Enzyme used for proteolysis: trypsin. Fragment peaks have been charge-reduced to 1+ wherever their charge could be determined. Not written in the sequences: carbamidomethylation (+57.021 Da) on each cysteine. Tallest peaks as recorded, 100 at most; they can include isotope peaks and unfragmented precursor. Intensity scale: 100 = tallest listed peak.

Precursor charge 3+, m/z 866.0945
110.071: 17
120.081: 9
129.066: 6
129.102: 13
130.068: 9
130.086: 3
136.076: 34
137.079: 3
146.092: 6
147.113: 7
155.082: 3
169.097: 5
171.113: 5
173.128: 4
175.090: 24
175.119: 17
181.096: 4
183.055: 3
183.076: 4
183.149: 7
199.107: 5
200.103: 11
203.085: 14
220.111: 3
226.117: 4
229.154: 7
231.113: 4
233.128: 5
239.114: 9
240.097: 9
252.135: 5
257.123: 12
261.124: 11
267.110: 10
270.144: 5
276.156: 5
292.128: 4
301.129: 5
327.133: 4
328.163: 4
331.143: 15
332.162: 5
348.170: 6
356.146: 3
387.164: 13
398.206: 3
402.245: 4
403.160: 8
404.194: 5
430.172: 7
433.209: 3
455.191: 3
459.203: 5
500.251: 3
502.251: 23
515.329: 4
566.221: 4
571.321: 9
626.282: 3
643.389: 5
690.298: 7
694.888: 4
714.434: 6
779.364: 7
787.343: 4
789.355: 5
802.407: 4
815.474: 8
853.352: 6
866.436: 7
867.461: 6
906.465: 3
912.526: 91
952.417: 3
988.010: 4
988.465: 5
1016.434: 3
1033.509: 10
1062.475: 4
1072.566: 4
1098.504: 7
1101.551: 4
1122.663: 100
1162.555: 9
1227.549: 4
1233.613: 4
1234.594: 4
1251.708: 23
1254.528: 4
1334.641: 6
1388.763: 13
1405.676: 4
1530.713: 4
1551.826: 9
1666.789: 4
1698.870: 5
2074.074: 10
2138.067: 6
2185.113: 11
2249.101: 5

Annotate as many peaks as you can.
175.119 is y1, 402.245 is y3, 515.329 is y4, 643.389 is y5, 714.434 is y6, 815.474 is y7, 912.526 is y8, 1122.663 is y10, 1251.708 is y11, 1388.763 is y12, 694.888 is y12 2+, 1551.826 is y13, 1698.870 is y14, 988.010 is y16 2+, 2138.067 is y17, 203.085 is b2, 331.143 is b3, 459.203 is b4, 2074.074 is y17-CH4SO, 2249.101 is y18-NH3, 175.090 is a2, 171.113 is int(PT-CO), 181.096 is int(PT-H2O), 199.107 is int(PT), 200.103 is int(AQ), 239.114 is int(HE-CO), 252.135 is int(PTA-H2O), 257.123 is int(QQ), 267.110 is int(HE), 270.144 is int(PTA), 292.128 is int(QY), 301.129 is int(YH), 327.133 is int(YY), 328.163 is int(AQQ), 398.206 is int(PTAQ), 430.172 is int(YHE), 455.191 is int(QYY), 110.071 is imm H, 136.076 is imm Y, 137.079 is imm Y M+1

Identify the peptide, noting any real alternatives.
{"MAQQYYLM(ox)YHEPIPTAQLVQR": "99%"}

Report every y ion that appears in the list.
y1, y3, y4, y5, y6, y7, y8, y10, y11, y12, y13, y14, y16 and y17.

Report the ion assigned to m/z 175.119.
Peak m/z 175.119 -> y1: the last residue (R), charge 1+.